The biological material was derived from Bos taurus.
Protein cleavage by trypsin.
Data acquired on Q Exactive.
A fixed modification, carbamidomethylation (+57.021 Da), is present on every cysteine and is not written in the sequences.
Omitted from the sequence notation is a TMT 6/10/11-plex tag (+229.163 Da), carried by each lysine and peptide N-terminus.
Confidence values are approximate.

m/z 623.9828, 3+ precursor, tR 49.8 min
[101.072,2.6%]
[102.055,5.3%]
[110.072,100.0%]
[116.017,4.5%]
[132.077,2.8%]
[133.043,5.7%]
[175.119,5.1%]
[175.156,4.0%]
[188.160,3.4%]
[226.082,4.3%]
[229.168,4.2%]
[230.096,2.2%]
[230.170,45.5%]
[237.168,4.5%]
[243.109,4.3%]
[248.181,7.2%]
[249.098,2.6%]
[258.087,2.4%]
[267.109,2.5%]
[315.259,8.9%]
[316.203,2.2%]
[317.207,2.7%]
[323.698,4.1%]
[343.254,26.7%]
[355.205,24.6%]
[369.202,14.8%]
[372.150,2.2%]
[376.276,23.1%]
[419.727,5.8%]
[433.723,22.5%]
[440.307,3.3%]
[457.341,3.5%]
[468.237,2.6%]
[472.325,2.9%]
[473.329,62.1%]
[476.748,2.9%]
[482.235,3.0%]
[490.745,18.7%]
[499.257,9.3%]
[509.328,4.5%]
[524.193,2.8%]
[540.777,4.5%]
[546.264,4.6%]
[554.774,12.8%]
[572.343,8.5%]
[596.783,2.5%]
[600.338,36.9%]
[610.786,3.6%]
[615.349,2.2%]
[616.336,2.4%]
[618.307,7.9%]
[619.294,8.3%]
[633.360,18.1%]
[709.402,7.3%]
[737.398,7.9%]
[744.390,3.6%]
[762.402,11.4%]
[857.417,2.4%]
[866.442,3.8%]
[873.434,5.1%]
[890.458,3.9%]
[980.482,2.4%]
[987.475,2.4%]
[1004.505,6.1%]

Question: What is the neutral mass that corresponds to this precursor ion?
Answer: First m/z − 1.00728, then × 3: 1868.927 Da.

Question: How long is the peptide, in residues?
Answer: 11 amino acid residues.

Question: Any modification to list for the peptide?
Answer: No.

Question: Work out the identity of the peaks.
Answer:
m/z 101.072: immonium Q
m/z 102.055: immonium E
m/z 110.072: immonium H
m/z 133.043: immonium C(cam)
m/z 230.170: cleaved tag
m/z 237.168: y2++
m/z 243.109: int NQ
m/z 249.098: int HE-H2O
m/z 267.109: int HE
m/z 315.259: a1+
m/z 343.254: b1+
m/z 369.202: b4++
m/z 372.150: int ENQ
m/z 376.276: y1+
m/z 433.723: b5++
m/z 440.307: b2+
m/z 473.329: y2+
m/z 482.235: b6-NH3++
m/z 490.745: b6++
m/z 524.193: int PCHE
m/z 546.264: b7-NH3++
m/z 554.774: b7++
m/z 572.343: a3+
m/z 600.338: b3+
m/z 610.786: b8-NH3++
m/z 615.349: y3-H2O+
m/z 616.336: y3-NH3+
m/z 618.307: prec-NH3+++
m/z 619.294: b8++
m/z 633.360: y3+
m/z 709.402: a4+
m/z 737.398: b4+
m/z 744.390: y4-H2O+
m/z 762.402: y4+
m/z 866.442: b5+
m/z 873.434: y5-NH3+
m/z 890.458: y5+
m/z 980.482: b6+
m/z 987.475: y6-NH3+
m/z 1004.505: y6+

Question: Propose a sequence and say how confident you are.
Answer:
#1 LPCHENQECPK (99%)

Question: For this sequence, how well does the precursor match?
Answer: The m/z should be 623.9832 in theory, so the error is -0.7 ppm.

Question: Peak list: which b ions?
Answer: b1, b2, b3, b4, b5, b6, b7 and b8.

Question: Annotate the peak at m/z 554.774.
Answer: The peak at m/z 554.774 is assigned to b7++, which represents the first 7 residues (LPCHENQ), charge 2+.